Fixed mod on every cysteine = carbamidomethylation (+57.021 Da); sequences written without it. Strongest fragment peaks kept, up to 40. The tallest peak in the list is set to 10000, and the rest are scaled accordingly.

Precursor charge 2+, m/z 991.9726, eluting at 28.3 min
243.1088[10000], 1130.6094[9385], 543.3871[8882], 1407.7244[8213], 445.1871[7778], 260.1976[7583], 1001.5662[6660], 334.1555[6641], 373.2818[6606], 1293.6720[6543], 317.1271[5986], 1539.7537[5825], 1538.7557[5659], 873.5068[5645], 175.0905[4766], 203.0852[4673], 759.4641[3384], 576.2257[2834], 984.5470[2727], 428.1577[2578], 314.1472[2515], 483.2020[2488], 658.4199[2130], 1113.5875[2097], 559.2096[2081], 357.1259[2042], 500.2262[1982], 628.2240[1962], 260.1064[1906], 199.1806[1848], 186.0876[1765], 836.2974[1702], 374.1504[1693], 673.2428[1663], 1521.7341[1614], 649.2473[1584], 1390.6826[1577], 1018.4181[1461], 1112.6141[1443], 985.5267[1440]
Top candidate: MANQMNYEQNTDGIIIK
Probability correct: 99%
Precursor error: +3.5 ppm | Intensity explained: 83% | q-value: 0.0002 | Residues the ladder does not order: M1-A2, G13-I14, I16-K17
Labelled peaks:
mz,ion
260.1976,y2
373.2818,y3
543.3871,y5
658.4199,y6
759.4641,y7
873.5068,y8
1001.5662,y9
1130.6094,y10
1293.6720,y11
1407.7244,y12
1538.7557,y13
203.0852,b2
317.1271,b3
445.1871,b4
576.2257,b5
984.5470,y9-NH3
1113.5875,y10-NH3
1390.6826,y12-NH3
1521.7341,y13-NH3
428.1577,b4-NH3
673.2428,b6-NH3
175.0905,a2
186.0876,internal-AN
243.1088,internal-NQ
260.1064,internal-QM
314.1472,internal-ANQ
374.1504,internal-NQM
1539.7537,y13 13C

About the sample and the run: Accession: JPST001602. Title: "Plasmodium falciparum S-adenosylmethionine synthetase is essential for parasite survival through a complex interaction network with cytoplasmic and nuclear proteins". Experimental condition: organism: Plasmodium falciparum; strain: NF54; extract: streptavidin pull-down of biotinylated proteins; method: nanoLC-MS/MS Orbitrap Exploris 480 DDA positive mode. The proteins had been digested by trypsin. Precursors were fragmented using HCD.